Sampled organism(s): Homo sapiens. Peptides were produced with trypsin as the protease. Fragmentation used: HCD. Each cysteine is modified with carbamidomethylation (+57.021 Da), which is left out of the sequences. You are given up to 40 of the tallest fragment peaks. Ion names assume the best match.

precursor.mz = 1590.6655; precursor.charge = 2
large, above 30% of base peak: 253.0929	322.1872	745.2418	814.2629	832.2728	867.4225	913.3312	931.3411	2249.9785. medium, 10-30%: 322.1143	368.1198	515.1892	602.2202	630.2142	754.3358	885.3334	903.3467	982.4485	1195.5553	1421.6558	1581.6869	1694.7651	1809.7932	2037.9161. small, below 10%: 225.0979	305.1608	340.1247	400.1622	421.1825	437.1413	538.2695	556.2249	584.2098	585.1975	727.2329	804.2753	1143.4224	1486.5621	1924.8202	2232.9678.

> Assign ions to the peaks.
  322.1872 y2 +FR
  754.3358 y6
  867.4225 y7 +I
  982.4485 y8 +D
  1195.5553 y10 +NV
  1421.6558 y12 +PE
  1581.6869 y13 +C
  1694.7651 y14 +I
  1809.7932 y15 +D
  1924.8202 y16 +D
  2037.9161 y17 +I
  2249.9785 y19 +PD
  630.2142 b5
  745.2418 b6 +D
  832.2728 b7 +S
  931.3411 b8 +V
  1143.4224 b10 +PD
  1486.5621 b13 +IDD
  305.1608 y2-17
  2232.9678 y19-17
  727.2329 b6-18
  814.2629 b7-18
  913.3312 b8-18
  602.2202 a5
  804.2753 a7
  903.3467 a8
  225.0979 int. DH-28
  253.0929 int. DH
  322.1143 int. HDS-18
  340.1247 int. HDS
  368.1198 int. DHD
  400.1622 int. FDH
  515.1892 int. DFDH
  556.2249 int. PDIDD

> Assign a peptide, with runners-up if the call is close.
DDFDHDSVPDIDDICPENVDISETDFR (prob. 0.99)